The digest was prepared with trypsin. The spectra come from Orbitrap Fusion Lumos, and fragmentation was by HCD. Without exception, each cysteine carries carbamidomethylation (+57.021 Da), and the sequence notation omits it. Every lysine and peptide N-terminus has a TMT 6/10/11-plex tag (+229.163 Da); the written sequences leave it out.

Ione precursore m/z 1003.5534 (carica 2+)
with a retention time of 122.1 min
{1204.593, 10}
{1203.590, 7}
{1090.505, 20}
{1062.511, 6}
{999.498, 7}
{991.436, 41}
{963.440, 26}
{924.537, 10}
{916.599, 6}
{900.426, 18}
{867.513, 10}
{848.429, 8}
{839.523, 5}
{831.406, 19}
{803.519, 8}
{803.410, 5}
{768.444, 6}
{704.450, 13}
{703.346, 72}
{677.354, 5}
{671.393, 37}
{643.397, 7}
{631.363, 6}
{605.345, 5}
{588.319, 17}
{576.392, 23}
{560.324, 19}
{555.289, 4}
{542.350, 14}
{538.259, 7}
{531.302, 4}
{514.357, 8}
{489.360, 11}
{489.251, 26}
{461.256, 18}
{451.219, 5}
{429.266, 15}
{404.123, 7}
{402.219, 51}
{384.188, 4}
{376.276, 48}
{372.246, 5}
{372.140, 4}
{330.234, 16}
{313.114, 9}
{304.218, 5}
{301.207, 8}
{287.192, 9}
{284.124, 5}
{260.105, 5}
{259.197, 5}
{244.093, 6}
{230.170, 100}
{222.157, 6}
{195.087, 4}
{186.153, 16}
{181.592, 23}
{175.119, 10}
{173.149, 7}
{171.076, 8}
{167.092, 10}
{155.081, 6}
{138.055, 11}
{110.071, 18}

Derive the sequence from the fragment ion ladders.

The precursor is at m/z 1003.5534, its charge is 2+, and its neutral mass is 2005.092 Da.

y ladder from the C-terminus, baseline water + proton = 19.018:
y1 376.276: +357.258 = K(+229.16)
y2 489.360: +113.084 = L/I
y3 576.392: +87.032 = S
y4 704.450: +128.058 = Q
y5 803.519: +99.069 = V
y6 916.599: +113.080 = L/I
Beyond the last y ion, up to the whole peptide (MH+): 1089.50 = an unassigned stretch

b series read N-terminus first; origin at a proton (1.007):
b1 287.192: +286.185 = G with the terminal +229.16
b2 402.219: +115.027 = D
b3 489.251: +87.032 = S
b4 588.319: +99.068 = V
b5 703.346: +115.027 = D
b6 831.406: +128.060 = Q
b7 991.436: +160.030 = C(+57.02)
b8 1090.505: +99.069 = V
b9 1203.590: +113.085 = L/I

Match = GDSVDQCVLVQSIK, mass (calc.) = 2005.092 Da. Caveat: nothing in these steps tells L from I.

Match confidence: 99%
Ion assignments: [(230.170, "intact tag"), (244.093, "internal DQ"), (259.197, "a1"), (260.105, "internal CV"), (287.192, "b1"), (376.276, "y1"), (402.219, "b2"), (404.123, "internal DQC"), (461.256, "a3"), (489.251, "b3"), (489.360, "y2"), (560.324, "a4"), (576.392, "y3"), (588.319, "b4"), (703.346, "b5"), (704.450, "y4"), (803.410, "a6"), (803.519, "y5"), (831.406, "b6"), (916.599, "y6"), (963.440, "a7"), (991.436, "b7"), (1062.511, "a8"), (1090.505, "b8"), (1203.590, "b9"), (1204.593, "b9 M+1")]
Looks chimeric with: AAGLEPVGHYEEVELTETSVNPGPER/3 at m/z 1003.84, with y1 175.119, b2 372.246, b3 429.266, b4 542.350, y5 555.289, b5 671.393, b6 768.444, b7 867.513, b8 924.537